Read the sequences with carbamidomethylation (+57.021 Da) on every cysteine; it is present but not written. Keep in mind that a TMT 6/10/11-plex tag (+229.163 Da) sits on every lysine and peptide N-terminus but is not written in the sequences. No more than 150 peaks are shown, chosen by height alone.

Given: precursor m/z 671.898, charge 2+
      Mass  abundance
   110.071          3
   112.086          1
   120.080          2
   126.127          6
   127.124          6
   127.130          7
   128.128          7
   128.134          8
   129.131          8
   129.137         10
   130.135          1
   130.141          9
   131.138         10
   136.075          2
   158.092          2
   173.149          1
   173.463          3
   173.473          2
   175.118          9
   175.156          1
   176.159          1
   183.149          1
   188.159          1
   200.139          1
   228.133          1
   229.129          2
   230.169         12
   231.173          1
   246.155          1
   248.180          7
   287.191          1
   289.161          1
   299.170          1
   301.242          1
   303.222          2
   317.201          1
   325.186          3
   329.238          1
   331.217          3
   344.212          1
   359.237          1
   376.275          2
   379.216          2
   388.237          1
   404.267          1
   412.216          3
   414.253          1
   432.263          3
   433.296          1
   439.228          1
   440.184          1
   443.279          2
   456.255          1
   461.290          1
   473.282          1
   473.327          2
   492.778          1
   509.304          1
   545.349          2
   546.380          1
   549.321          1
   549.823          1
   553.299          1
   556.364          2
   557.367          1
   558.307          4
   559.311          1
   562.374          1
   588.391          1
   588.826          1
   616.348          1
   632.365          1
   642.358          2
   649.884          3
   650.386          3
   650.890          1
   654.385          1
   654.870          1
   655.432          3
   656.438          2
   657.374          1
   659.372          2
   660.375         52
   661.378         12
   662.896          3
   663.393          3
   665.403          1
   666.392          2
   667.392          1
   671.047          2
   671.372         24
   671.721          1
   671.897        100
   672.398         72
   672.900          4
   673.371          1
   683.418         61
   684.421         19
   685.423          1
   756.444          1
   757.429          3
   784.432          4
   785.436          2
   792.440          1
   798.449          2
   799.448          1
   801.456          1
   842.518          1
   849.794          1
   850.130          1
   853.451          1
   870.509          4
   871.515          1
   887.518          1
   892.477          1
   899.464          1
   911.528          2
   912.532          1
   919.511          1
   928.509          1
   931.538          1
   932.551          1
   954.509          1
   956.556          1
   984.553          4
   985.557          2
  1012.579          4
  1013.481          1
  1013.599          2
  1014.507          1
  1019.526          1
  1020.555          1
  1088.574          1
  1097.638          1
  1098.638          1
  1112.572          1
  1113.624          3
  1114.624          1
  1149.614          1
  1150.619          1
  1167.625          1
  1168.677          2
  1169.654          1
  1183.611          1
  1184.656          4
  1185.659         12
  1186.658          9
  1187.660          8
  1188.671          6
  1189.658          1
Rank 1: TTLDPINLAR
P(correct): 99%
Chemical formula: C56[13C]4H104N15[15N]O18
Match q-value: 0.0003
Protein's organism: Chaetomium thermophilum
Neutral mass: 1341.781 Da
Order not shown by the fragments: none
Matched peaks: 112.086 imm R-NH3 | 126.127 reporter ion | 127.124 reporter ion | 127.130 reporter ion | 128.128 reporter ion | 128.134 reporter ion | 129.131 reporter ion | 129.137 reporter ion | 130.135 reporter ion | 130.141 reporter ion | 131.138 reporter ion | 158.092 y1-NH3 | 175.118 y1 | 200.139 int IN-CO | 228.133 int IN | 229.129 y2-NH3 | 230.169 tag ion | 231.173 tag ion 13C | 246.155 y2 | 299.170 int NLA | 303.222 a1 | 325.186 int PIN | 331.217 b1 | 359.237 y3 | 404.267 a2 | 414.253 b2-H2O | 432.263 b2 | 456.255 y4-NH3 | 473.282 y4 | 509.304 int PINLA | 545.349 b3 | 642.358 b4-H2O | 660.375 b4 | 661.378 b4 13C | 662.896 prec-H2O++ | 663.393 prec-H2O++ 13C | 666.392 y6-NH3 | 667.392 y6-NH3 13C | 671.897 prec++ | 672.398 prec++ 13C | 672.900 prec++ 13C2 | 683.418 y6 | 684.421 y6 13C | 685.423 y6 13C2 | 757.429 b5 | 798.449 y7 | 799.448 y7 13C | 842.518 a6 | 870.509 b6 | 871.515 b6 13C | 911.528 y8 | 912.532 y8 13C | 956.556 a7 | 984.553 b7 | 985.557 b7 13C | 1012.579 y9 | 1097.638 b8 | 1098.638 b8 13C | 1168.677 b9

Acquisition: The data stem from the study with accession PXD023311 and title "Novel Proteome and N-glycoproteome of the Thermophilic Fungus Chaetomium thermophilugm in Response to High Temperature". This one is from Thermochaetoides thermophila. The sample: strain: CGMCC 3.17990; material: mycelium; medium: CCM medium; time: 3 days growth; temperature: 30, 50 and 55 °C mixed in one TMT set; fraction: 11. Digestion of the proteins employed trypsin. The peptide ions were fragmented by HCD; the mass spectrometer was Q Exactive Plus.